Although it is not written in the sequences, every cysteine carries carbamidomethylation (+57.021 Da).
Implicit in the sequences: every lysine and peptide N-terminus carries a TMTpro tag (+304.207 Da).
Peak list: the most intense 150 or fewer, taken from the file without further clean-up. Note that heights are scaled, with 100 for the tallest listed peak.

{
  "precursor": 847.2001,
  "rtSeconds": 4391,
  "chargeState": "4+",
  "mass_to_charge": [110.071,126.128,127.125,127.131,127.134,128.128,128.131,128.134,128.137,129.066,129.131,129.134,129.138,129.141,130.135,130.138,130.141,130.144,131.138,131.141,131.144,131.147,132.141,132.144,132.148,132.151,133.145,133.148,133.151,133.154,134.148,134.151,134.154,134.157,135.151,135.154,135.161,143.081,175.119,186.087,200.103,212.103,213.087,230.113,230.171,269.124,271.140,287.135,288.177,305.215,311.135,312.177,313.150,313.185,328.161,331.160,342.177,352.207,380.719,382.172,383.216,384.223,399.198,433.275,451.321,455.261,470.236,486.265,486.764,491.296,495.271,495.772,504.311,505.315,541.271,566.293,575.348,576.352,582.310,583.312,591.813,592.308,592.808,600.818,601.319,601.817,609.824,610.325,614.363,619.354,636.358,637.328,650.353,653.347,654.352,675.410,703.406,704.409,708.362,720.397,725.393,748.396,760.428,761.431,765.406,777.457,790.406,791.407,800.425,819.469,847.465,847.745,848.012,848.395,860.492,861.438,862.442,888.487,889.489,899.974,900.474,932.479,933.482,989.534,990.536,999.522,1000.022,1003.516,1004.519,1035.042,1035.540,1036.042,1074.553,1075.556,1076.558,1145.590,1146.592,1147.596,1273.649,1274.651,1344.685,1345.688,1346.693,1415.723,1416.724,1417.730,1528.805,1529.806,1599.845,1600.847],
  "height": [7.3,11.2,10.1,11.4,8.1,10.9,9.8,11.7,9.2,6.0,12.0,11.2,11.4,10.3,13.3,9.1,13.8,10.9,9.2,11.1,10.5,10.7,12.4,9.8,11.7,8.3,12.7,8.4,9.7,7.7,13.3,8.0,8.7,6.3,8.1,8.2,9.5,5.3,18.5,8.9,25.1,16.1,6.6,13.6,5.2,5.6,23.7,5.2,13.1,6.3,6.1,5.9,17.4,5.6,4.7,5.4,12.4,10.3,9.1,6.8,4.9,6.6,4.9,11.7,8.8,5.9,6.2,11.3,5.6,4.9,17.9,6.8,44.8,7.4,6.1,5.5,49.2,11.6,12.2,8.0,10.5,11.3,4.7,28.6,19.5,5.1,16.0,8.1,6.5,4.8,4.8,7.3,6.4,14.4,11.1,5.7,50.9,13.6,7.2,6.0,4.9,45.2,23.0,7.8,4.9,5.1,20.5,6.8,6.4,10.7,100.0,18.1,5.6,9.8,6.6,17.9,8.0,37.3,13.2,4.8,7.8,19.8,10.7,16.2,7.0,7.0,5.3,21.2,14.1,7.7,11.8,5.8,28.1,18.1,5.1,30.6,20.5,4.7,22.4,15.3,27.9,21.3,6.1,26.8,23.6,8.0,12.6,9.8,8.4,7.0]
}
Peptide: GAAAQGQTQTVAAQAQALAAQAAAAAHAAQAHR - confident, 99%
Modifications: only the fixed ones; Elemental formula: C135[13C]7H234N48[15N]2O46; Mass error: +0.9 ppm; Explained intensity: 75%; Bond coverage: 26 of 32; Protein match: Phosphatidylinositol 4-kinase type 2-alpha (PI4K2A, Q9BTU6); Location: 67-99; Species: Homo sapiens
Ions assigned: 110.071 = imm H, 126.128 = tag reporter, 127.125 = tag reporter, 127.131 = tag reporter, 127.134 = tag reporter, 128.128 = tag reporter, 128.131 = tag reporter, 128.134 = tag reporter, 128.137 = tag reporter, 129.131 = tag reporter, 129.134 = tag reporter, 129.138 = tag reporter, 129.141 = tag reporter, 130.135 = tag reporter, 130.138 = tag reporter, 130.141 = tag reporter, 130.144 = tag reporter, 131.138 = tag reporter, 131.141 = tag reporter, 131.144 = tag reporter, 131.147 = tag reporter, 132.141 = tag reporter, 132.144 = tag reporter, 132.148 = tag reporter, 132.151 = tag reporter, 133.145 = tag reporter, 133.148 = tag reporter, 133.151 = tag reporter, 133.154 = tag reporter, 134.148 = tag reporter, 134.151 = tag reporter, 134.154 = tag reporter, 134.157 = tag reporter, 135.151 = tag reporter, 135.154 = tag reporter, 135.161 = tag reporter, 143.081 = internal AA, 175.119 = y1, 186.087 = internal QG, 200.103 = internal AQ, 212.103 = internal QT-H2O, 230.113 = internal QT, 269.124 = internal GQT-H2O, 271.140 = internal AAQ, 287.135 = internal GQT, 305.215 = tag ion, 312.177 = y2, 313.150 = internal TQT-H2O, 313.185 = internal QAL, 328.161 = internal QAQ, 331.160 = internal TQT, 342.177 = internal AAAQ, 383.216 = y3, 384.223 = internal AQAL, 399.198 = internal AQAQ, 433.275 = b2, 504.311 = b3, 505.315 = b3 isotope, 575.348 = b4, 576.352 = b4 isotope, 582.310 = y5, 583.312 = y5 isotope, 637.328 = y13(2+), 653.347 = y6, 654.352 = y6 isotope, 675.410 = a5, 703.406 = b5, 704.409 = b5 isotope, 708.362 = y15(2+), 760.428 = b6, 761.431 = b6 isotope, 790.406 = y7, 791.407 = y7 isotope, 800.425 = y17(2+), 860.492 = a7, 861.438 = y8, 862.442 = y8 isotope, 888.487 = b7, 889.489 = b7 isotope, 899.974 = y19(2+), 900.474 = y19(2+) isotope, 932.479 = y9, 933.482 = y9 isotope, 989.534 = b8, 990.536 = b8 isotope, 999.522 = y21(2+), 1000.022 = y21(2+) isotope, 1003.516 = y10, 1004.519 = y10 isotope, 1035.042 = y22(2+), 1035.540 = y22(2+) isotope, 1036.042 = y22(2+) 2nd isotope, 1074.553 = y11, 1075.556 = y11 isotope, 1076.558 = y11 2nd isotope, 1145.590 = y12, 1146.592 = y12 isotope, 1147.596 = y12 2nd isotope, 1273.649 = y13, 1274.651 = y13 isotope, 1344.685 = y14, 1345.688 = y14 isotope, 1346.693 = y14 2nd isotope, 1415.723 = y15, 1416.724 = y15 isotope, 1417.730 = y15 2nd isotope, 1528.805 = y16, 1529.806 = y16 isotope, 1599.845 = y17, 1600.847 = y17 isotope

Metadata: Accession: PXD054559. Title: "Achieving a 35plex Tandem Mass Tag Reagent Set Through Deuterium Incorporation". Taxonomy: Homo sapiens. The sample: material: cells. Protease: trypsin. The fragmentation method was HCD.